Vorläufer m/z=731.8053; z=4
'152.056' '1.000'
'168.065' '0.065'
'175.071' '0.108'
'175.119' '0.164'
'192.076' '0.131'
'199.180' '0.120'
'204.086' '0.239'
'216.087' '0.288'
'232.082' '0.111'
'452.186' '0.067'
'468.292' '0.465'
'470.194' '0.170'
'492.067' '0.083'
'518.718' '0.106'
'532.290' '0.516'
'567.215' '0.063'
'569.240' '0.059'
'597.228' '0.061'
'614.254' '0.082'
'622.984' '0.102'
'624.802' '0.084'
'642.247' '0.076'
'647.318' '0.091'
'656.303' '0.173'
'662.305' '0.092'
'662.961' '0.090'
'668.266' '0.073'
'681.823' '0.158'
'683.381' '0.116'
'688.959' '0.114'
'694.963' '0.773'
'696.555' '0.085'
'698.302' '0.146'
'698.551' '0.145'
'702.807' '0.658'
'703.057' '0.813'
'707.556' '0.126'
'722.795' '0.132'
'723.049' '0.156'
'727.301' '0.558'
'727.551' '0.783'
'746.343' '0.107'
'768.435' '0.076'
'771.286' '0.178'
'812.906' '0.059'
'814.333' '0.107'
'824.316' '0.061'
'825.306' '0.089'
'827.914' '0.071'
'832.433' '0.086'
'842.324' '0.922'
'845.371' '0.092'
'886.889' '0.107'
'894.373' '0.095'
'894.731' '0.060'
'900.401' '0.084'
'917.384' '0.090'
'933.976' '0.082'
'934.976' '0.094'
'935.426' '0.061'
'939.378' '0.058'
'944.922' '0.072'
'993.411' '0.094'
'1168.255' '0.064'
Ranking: {"SSTDNHEAPPTS[+79.9663]EENSSNQGKDPM[+15.9949]IR": "60%", "SSTDNHEAPPTS[+79.9663]EENSSNQGKDP[+15.9949]MIR": "35%"}
Too few site-determining ions to place the modification firmly.
Labelled peaks for the leading candidate: 175.119 -> y1 +R, 532.290 -> y4 +PM[+15.9949]I, 647.318 -> y5 +D, 832.433 -> y7 +GK, 624.802 -> y11(2+), 681.823 -> y12(2+) +N, 746.343 -> y13(2+) +E, 894.373 -> y15(2+) +S[+79.9663]E, 993.411 -> y17(2+) +PT, 694.963 -> y18(3+) +P, 175.071 -> b2 +SS, 642.247 -> b6, 771.286 -> b7 +E, 842.324 -> b8 +A, 939.378 -> b9 +P, 470.194 -> b9(2+), 518.718 -> b10(2+) +P, 569.240 -> b11(2+) +T, 468.292 -> y4-64, 768.435 -> y7-64, 824.316 -> b8-18, 825.306 -> b8-17, 614.254 -> a6, 814.333 -> a8, 727.301 -> precursor-18(4+), 727.551 -> precursor-17(4+), 452.186 -> NHEA internal

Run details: The proteins had been digested by trypsin. Fragmentation: HCD.